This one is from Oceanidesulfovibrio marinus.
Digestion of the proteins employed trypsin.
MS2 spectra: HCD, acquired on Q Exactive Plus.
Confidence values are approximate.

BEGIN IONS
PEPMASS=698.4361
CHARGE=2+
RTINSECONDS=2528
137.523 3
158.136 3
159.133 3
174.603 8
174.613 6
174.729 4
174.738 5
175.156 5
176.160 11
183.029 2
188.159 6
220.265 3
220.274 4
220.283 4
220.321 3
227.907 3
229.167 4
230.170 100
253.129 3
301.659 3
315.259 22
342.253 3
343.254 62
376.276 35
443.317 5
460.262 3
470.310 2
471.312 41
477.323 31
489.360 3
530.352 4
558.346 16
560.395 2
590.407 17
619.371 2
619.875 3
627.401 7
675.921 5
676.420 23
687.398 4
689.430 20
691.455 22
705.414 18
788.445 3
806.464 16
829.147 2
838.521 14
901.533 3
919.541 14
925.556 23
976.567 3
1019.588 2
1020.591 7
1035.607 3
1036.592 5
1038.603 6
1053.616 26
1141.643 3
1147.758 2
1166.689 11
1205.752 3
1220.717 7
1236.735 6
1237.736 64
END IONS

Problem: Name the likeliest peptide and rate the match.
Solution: [+229.1629]-LQSFTLTK[+229.1629]
Confidence: 99%

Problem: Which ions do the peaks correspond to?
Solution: 376.28 y1, 477.32 y2, 590.41 y3, 691.46 y4, 838.52 y5, 925.56 y6, 1053.62 y7, 343.25 b1, 471.31 b2, 558.35 b3, 705.41 b4, 806.46 b5, 919.54 b6, 1020.59 b7, 1035.61 y7-18, 1036.59 y7-17, 687.40 b4-18, 788.45 b5-18, 901.53 b6-18, 315.26 a1, 443.32 a2, 530.35 a3, 689.43 precursor-18(2+), 230.17 intact tag